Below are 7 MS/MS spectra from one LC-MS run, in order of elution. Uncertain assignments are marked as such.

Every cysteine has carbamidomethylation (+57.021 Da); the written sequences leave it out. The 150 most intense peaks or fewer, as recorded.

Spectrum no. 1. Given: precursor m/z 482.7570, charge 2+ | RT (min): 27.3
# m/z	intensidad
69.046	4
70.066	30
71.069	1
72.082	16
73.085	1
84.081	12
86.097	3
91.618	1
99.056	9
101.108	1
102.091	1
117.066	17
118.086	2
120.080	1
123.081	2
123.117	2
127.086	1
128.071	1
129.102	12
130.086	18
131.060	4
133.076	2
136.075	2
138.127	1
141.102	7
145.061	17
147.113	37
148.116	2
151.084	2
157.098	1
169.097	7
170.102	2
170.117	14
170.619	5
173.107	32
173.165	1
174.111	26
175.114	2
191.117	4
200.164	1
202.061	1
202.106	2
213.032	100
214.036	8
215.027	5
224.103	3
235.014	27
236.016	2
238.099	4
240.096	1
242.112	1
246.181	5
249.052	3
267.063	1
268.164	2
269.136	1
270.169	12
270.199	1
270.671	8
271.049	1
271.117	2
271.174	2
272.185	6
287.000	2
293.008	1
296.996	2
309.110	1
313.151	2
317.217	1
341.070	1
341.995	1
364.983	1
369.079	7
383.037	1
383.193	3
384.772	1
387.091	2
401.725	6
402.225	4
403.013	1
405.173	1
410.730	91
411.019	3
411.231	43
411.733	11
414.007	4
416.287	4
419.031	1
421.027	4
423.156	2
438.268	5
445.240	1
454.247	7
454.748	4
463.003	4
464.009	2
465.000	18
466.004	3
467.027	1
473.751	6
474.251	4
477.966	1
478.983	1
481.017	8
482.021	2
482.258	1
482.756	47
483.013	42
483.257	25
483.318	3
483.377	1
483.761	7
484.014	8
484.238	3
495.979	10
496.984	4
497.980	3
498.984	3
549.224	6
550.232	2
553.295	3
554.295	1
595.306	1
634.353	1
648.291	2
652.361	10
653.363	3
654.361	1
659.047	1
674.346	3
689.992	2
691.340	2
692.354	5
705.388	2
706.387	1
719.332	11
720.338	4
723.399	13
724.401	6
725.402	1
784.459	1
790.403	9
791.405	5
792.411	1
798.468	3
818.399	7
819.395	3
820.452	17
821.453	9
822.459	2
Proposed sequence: GSPAVDVAVK with a sodium ion in place of a proton (+21.982 Da); the site is not settled (90%)
What each peak is: [(147.113, "y1"), (246.181, "y2"), (317.217, "y3"), (416.287, "y4"), (553.295, "y5"), (652.361, "y6"), (723.399, "y7"), (820.452, "y8"), (410.730, "y8^2"), (454.247, "y9^2"), (145.061, "b2"), (242.112, "b3"), (313.151, "b4"), (549.224, "b6"), (648.291, "b7"), (719.332, "b8"), (818.399, "b9"), (129.102, "y1-H2O"), (130.086, "y1-NH3"), (634.353, "y6-H2O"), (705.388, "y7-H2O"), (401.725, "y8-H2O^2"), (445.240, "y9-H2O^2"), (224.103, "b3-H2O"), (117.066, "a2"), (691.340, "a8"), (790.403, "a9"), (473.751, "p-H2O^2"), (482.756, "p^2"), (141.102, "internal-PA-CO"), (169.097, "internal-PA"), (268.164, "internal-PAV"), (405.173, "internal-PAVD(na)"), (70.066, "P immonium"), (72.082, "V immonium"), (84.081, "K-NH3 immonium"), (101.108, "K immonium"), (71.069, "P immonium+i"), (73.085, "V immonium+i"), (148.116, "y1+i"), (170.102, "internal-PA+i"), (402.225, "y8-H2O^2+i"), (411.231, "y8^2+i"), (411.733, "y8^2+2i"), (454.748, "y9^2+i"), (474.251, "p-H2O^2+i"), (483.257, "p^2+i"), (483.761, "p^2+2i"), (550.232, "b6+i"), (554.295, "y5+i"), (653.363, "y6+i"), (654.361, "y6+2i"), (706.387, "y7-H2O+i"), (720.338, "b8+i"), (724.401, "y7+i"), (725.402, "y7+2i"), (791.405, "a9+i"), (792.411, "a9+2i"), (819.395, "b9+i"), (821.453, "y8+i"), (822.459, "y8+2i")]

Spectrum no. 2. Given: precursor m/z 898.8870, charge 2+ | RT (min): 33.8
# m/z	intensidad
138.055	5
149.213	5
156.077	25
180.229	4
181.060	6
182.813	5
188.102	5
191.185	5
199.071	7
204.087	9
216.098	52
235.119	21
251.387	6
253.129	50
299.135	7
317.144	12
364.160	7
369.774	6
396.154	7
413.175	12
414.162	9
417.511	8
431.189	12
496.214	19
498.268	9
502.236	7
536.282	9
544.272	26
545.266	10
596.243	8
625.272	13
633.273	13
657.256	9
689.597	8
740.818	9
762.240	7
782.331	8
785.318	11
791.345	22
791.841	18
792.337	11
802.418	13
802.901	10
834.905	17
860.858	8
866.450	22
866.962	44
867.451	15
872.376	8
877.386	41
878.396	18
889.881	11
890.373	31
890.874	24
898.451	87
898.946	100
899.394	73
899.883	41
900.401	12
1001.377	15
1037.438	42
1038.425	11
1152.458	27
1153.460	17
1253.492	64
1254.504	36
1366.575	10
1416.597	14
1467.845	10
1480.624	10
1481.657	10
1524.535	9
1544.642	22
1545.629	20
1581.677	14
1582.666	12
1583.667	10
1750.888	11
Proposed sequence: SQTNLTDCPFHDQPH (99%)
What each peak is: [(156.077, "y1"), (253.129, "y2"), (496.214, "y4"), (633.273, "y5"), (877.386, "y7"), (1037.438, "y8"), (1152.458, "y9"), (1253.492, "y10"), (1366.575, "y11"), (1480.624, "y12"), (740.818, "y12^2"), (1581.677, "y13"), (791.345, "y13^2"), (216.098, "b2"), (317.144, "b3"), (431.189, "b4"), (544.272, "b5"), (1416.597, "b12"), (1544.642, "b13"), (235.119, "y2-H2O"), (364.160, "y3-NH3"), (782.331, "y13-H2O^2"), (199.071, "b2-NH3"), (299.135, "b3-H2O"), (413.175, "b4-H2O"), (414.162, "b4-NH3"), (188.102, "a2"), (889.881, "p-H2O^2"), (890.373, "p-NH3^2"), (625.272, "internal-PFHDQ"), (791.841, "y13^2+i"), (792.337, "y13^2+2i"), (878.396, "y7+i"), (890.874, "p-NH3^2+i"), (1153.460, "y9+i"), (1254.504, "y10+i")]

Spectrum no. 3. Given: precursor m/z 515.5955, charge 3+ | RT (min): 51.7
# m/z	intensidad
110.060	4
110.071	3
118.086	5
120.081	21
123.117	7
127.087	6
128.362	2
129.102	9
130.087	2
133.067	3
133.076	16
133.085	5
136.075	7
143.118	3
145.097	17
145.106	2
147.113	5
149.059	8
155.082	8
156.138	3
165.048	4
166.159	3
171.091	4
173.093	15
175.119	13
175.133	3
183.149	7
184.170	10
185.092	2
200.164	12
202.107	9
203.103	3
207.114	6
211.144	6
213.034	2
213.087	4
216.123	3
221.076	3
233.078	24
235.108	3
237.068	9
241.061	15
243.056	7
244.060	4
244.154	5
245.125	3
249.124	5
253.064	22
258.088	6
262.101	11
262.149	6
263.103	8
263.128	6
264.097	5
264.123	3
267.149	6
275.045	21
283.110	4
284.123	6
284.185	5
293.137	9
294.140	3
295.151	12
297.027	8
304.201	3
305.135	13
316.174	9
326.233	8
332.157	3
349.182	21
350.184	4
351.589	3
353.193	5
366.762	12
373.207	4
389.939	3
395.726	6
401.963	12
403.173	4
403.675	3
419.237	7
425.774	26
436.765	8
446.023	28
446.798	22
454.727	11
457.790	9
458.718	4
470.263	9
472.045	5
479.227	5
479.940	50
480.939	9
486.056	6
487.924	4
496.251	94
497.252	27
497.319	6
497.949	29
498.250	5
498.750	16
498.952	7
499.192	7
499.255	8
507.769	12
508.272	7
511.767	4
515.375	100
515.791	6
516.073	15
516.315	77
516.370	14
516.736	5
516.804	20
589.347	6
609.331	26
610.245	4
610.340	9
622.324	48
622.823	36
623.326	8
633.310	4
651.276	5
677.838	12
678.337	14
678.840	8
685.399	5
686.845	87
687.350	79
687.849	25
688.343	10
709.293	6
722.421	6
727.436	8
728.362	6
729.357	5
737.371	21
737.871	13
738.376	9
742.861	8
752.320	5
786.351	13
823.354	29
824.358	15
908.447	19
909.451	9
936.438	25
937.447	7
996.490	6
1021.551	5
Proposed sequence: not identified

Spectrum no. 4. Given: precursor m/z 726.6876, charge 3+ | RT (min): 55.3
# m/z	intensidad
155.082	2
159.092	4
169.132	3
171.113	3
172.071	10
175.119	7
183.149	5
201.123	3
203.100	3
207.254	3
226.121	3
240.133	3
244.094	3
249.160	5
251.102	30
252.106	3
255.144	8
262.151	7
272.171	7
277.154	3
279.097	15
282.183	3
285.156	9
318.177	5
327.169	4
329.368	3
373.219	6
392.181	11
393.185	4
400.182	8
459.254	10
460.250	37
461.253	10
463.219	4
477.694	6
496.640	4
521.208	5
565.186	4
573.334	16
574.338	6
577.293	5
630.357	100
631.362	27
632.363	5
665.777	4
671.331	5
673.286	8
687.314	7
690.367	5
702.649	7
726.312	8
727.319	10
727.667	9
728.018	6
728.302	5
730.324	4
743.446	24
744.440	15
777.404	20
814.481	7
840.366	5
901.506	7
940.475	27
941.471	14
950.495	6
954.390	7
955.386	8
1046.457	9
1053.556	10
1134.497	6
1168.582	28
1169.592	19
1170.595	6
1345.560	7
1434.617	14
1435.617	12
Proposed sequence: DYLASHPFDTESALGLSTPR via the M+1 peak (99%)
What each peak is: [(175.119, "y1"), (272.171, "y2"), (373.219, "y3"), (460.250, "y4"), (573.334, "y5"), (630.357, "y6"), (743.446, "y7"), (814.481, "y8"), (901.506, "y9"), (279.097, "b2"), (392.181, "b3"), (463.219, "b4"), (687.314, "b6"), (1046.457, "b9"), (1434.617, "b13"), (255.144, "y2-NH3"), (1345.560, "b12-H2O"), (673.286, "b12-H2O^2"), (251.102, "a2"), (171.113, "internal-LG"), (201.123, "internal-LS"), (249.160, "internal-YL-CO"), (277.154, "internal-YL"), (393.185, "internal-ASHP"), (252.106, "a2+i"), (461.253, "y4+i"), (574.338, "y5+i"), (631.362, "y6+i"), (632.363, "y6+2i"), (1435.617, "b13+i")]

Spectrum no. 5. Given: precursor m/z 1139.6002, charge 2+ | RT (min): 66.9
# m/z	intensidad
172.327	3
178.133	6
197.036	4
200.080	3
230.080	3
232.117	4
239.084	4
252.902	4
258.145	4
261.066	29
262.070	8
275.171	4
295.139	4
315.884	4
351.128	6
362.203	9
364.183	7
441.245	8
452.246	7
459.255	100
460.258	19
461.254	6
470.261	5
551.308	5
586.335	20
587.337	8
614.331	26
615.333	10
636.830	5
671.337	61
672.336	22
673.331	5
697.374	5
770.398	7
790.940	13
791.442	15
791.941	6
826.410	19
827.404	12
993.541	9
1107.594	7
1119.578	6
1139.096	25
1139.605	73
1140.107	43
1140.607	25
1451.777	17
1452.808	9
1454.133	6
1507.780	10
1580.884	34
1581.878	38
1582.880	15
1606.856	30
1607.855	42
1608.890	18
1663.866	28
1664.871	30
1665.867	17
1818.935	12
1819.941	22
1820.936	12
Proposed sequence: LYSLHPDPIATWLVPDPSQK via the M+1 peak (90%)
What each peak is: [(275.171, "y2"), (362.203, "y3"), (459.255, "y4"), (671.337, "y6"), (770.398, "y7"), (1451.777, "y13"), (1663.866, "y15"), (364.183, "b3"), (614.331, "b5"), (826.410, "b7"), (1107.594, "b10"), (1507.780, "b13"), (1606.856, "b14"), (1818.935, "b16"), (258.145, "y2-NH3"), (441.245, "y4-H2O"), (586.335, "a5"), (1139.096, "p^2"), (460.258, "y4+i"), (587.337, "a5+i"), (615.333, "b5+i"), (672.336, "y6+i"), (1139.605, "p^2+i"), (1140.107, "p^2+2i"), (1140.607, "p^2+3i"), (1607.855, "b14+i"), (1664.871, "y15+i"), (1665.867, "y15+2i"), (1819.941, "b16+i"), (1820.936, "b16+2i")]

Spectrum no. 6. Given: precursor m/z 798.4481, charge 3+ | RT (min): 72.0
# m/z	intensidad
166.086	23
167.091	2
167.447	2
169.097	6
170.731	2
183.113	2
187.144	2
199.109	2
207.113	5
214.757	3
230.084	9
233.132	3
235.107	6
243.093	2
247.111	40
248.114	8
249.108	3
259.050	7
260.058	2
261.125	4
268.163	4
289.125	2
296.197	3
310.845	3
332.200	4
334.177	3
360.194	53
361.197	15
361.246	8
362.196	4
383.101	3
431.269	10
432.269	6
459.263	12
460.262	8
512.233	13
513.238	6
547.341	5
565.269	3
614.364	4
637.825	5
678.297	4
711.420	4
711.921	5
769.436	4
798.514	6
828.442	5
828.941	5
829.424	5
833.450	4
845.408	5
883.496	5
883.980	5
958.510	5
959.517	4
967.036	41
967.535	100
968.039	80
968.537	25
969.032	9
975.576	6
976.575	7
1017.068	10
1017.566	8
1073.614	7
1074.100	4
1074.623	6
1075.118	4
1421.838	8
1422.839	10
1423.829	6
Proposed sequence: VM(ox)LVPAVEDPVHISEVISVTLK via the M+2 peak (90%)
What each peak is: [(361.246, "y3"), (547.341, "y5"), (975.576, "y9"), (1421.838, "y13"), (711.420, "y13^2"), (833.450, "y15^2"), (967.036, "y18^2"), (247.111, "b2"), (360.194, "b3"), (459.263, "b4"), (183.113, "b2-CH4SO"), (296.197, "b3-CH4SO"), (332.200, "a3"), (431.269, "a4"), (268.163, "internal-VPA"), (512.233, "internal-PAVED"), (248.114, "b2+i"), (361.197, "b3+i"), (513.238, "internal-PAVED+i"), (711.921, "y13^2+i"), (967.535, "y18^2+i"), (968.039, "y18^2+2i"), (968.537, "y18^2+3i"), (976.575, "y9+i"), (1422.839, "y13+i")]

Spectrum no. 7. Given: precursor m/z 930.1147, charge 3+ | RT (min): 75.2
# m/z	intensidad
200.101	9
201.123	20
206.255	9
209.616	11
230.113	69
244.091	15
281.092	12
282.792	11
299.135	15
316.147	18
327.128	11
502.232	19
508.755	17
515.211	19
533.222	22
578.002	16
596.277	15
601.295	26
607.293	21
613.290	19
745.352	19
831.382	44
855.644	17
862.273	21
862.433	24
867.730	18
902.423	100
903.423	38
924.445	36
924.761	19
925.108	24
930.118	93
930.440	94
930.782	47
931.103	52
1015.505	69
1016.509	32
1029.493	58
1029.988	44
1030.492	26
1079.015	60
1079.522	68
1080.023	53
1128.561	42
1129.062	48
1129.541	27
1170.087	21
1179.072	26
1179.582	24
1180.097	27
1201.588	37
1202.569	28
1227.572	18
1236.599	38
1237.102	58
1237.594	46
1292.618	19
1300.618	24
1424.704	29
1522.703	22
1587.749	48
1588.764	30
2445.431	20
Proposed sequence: STQDTVVTLDALSAYWIASHTTEEK with a sodium ion in place of a proton (+21.982 Da); the site is not settled (90%)
What each peak is: [(607.293, "y5"), (831.382, "y7"), (902.423, "y8"), (1015.505, "y9"), (1201.588, "y10"), (601.295, "y10^2"), (1522.703, "y13"), (1029.493, "y18^2"), (1079.015, "y19^2"), (1128.561, "y20^2"), (1179.072, "y21^2"), (1236.599, "y22^2"), (1300.618, "y23^2"), (533.222, "b5"), (1424.704, "b14"), (1587.749, "b15"), (1170.087, "y21-H2O^2"), (299.135, "b3-H2O"), (515.211, "b5-H2O"), (924.445, "p-NH3^3"), (930.118, "p^3"), (201.123, "internal-TV"), (230.113, "internal-TQ"), (244.091, "internal-QD"), (316.147, "internal-DTV"), (903.423, "y8+i"), (1016.509, "y9+i"), (1029.988, "y18^2+i"), (1030.492, "y18^2+2i"), (1079.522, "y19^2+i"), (1080.023, "y19^2+2i"), (1129.062, "y20^2+i"), (1179.582, "y21^2+i"), (1237.102, "y22^2+i"), (1237.594, "y22^2+2i"), (1588.764, "b15+i")]

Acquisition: Taxonomy: Mus musculus. Mice with colitis induced by dextran sodium sulfate were compared with control mice to test how peripheral intestinal inflammation changes cerebrospinal fluid protein composition. Label-free proteomics was run on single-animal CSF samples. Conditions of this sample: material: cerebrospinal fluid; extract: ENRICH-iST bead enrichment. The protease used was trypsin. The data come from Q Exactive.